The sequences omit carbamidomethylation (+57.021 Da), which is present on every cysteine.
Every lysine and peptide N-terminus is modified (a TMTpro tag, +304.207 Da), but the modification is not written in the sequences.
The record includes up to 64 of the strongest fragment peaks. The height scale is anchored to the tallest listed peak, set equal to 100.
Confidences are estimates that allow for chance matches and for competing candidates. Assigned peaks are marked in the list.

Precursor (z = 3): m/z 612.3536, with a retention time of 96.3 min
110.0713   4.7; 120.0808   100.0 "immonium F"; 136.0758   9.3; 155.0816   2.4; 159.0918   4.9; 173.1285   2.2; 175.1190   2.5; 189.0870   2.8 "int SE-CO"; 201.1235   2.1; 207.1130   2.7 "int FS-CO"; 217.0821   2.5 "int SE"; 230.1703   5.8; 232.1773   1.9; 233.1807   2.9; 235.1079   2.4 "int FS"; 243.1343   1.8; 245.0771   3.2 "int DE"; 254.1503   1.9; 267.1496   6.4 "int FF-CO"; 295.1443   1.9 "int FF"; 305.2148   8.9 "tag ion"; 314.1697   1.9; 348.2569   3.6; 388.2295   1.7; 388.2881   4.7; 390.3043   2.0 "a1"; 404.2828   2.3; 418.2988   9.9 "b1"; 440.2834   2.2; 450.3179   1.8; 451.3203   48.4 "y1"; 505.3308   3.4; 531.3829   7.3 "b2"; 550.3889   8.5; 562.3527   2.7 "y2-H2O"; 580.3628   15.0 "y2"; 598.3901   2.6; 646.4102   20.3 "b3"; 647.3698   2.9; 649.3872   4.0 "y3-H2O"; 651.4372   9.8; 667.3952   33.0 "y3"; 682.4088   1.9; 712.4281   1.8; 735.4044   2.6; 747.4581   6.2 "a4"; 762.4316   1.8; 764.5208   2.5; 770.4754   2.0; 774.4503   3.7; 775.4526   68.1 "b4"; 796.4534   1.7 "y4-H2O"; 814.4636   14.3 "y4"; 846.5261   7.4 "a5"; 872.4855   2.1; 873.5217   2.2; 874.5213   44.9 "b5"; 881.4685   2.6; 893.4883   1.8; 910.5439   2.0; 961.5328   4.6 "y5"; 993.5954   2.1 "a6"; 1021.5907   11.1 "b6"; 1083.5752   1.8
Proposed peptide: LLDEVFFSEK
Estimated confidence: almost certain, 99%
Molecular formula: C74[13C]14H137N13[15N]4O24
Monoisotopic mass: 1834.0373 Da
Precursor error: +0.9 ppm
Matched intensity: 79%
Bonds covered: 9 of 9
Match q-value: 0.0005
From protein: Proteasome subunit alpha type-4 (Psma4, P21670)
Precursor neutral mass: 1834.039 Da

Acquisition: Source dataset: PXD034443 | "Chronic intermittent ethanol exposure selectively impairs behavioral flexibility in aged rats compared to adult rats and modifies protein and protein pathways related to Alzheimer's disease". Origin (species): Rattus norvegicus. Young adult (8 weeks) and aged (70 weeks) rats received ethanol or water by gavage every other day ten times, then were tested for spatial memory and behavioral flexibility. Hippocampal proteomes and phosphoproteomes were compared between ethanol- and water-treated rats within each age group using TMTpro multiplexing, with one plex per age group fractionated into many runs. Recorded for this sample: material: hippocampus; time: young adult (8 weeks old at start); tmt mix: ethanol gavage and water gavage rats; fraction: 10. Peptides were produced with trypsin as the protease. The peptides were measured on Q Exactive HF.